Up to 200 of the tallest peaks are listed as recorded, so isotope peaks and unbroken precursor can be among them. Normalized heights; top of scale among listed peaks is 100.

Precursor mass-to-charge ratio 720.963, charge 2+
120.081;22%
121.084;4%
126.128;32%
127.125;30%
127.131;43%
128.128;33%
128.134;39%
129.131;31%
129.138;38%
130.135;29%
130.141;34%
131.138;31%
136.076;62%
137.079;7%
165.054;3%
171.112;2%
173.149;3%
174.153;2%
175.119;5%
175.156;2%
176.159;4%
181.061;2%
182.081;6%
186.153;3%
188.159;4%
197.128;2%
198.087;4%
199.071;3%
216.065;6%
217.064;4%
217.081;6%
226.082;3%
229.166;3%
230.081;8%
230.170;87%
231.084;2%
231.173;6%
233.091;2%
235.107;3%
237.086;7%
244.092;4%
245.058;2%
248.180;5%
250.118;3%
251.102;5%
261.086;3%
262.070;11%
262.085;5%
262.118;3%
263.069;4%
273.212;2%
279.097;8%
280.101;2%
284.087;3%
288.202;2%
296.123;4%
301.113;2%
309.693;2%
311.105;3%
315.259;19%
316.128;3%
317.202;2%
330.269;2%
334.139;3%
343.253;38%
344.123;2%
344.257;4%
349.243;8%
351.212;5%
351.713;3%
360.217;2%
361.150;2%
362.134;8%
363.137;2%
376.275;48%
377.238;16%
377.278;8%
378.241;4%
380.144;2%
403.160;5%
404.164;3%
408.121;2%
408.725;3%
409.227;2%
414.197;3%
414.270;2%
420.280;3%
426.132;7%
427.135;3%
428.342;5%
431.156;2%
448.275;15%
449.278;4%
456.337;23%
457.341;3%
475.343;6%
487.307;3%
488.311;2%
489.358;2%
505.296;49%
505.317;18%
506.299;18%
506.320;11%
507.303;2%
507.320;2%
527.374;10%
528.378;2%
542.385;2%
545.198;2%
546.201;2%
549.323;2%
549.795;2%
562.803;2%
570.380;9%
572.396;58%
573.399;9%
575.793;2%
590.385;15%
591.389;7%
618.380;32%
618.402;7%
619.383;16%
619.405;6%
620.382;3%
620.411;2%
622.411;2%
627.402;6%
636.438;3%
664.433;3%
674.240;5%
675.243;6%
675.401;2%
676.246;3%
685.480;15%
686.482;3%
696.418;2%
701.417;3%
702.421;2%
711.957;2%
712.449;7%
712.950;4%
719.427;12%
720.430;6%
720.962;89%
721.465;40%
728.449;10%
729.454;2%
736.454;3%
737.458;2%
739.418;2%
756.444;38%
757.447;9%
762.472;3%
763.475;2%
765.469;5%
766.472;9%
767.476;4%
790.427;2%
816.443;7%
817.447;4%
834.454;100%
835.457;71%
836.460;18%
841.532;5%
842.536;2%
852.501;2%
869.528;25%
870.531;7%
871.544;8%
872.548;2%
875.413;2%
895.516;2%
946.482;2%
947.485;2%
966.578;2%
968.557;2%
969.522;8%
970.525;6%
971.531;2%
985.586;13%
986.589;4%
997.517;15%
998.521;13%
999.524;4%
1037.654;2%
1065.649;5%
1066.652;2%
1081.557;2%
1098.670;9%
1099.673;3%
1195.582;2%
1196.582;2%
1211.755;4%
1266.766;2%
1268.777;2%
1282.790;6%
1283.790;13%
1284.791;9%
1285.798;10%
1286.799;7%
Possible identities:
* (tmt)-LINGELPVK(tmt) (99%)
Chemical formula: C61[13C]8H119N13[15N]2O17; Matched intensity: 50%; Backbone bonds with an ion: 8 of 8; Taxon: Drosophila melanogaster
Annotation: y1 at 376.275, y2 at 475.343, y3 at 572.396, y4 at 685.480, y6 at 871.544, y7 at 985.586, y8 at 1098.670, b1 at 343.253, b2 at 456.337, b3 at 570.380, b4 at 627.402, b5 at 756.444, b6 at 869.528, b7 at 966.578, b8 at 1065.649, y7-NH3 at 968.557, b5-NH3 at 739.418, b6-NH3 at 852.501, a1 at 315.259, a2 at 428.342, a3 at 542.385, a5 at 728.449, a6 at 841.532, a8 at 1037.654, p-H2O++ at 711.957, p-NH3++ at 712.449, p++ at 720.962, internal-NGE at 301.113, internal-INGE at 414.197, whole tag at 230.170, reporter at 126.128, reporter at 127.125, reporter at 127.131, reporter at 128.128, reporter at 128.134, reporter at 129.131, reporter at 129.138, reporter at 130.135, reporter at 130.141, reporter at 131.138, whole tag isotope at 231.173, b1 isotope at 344.257, y1 isotope at 377.278, b2 isotope at 457.341, y3 isotope at 573.399, y4 isotope at 686.482, p-NH3++ isotope at 712.950, p++ isotope at 721.465, a5 isotope at 729.454, b5 isotope at 757.447, a6 isotope at 842.536, b6 isotope at 870.531, y6 isotope at 872.548, y7 isotope at 986.589, b8 isotope at 1066.652, y8 isotope at 1099.673

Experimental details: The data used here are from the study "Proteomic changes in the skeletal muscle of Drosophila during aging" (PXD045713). The sample was prepared from Drosophila melanogaster. Recorded for this sample: run type: fraction series; strain: w1118; material: thorax (skeletal muscle), male; mixed conditions: age 1 week and 8 weeks; fraction: 2. Protein cleavage by trypsin. Fragmentation by HCD; spectra measured on Orbitrap Fusion.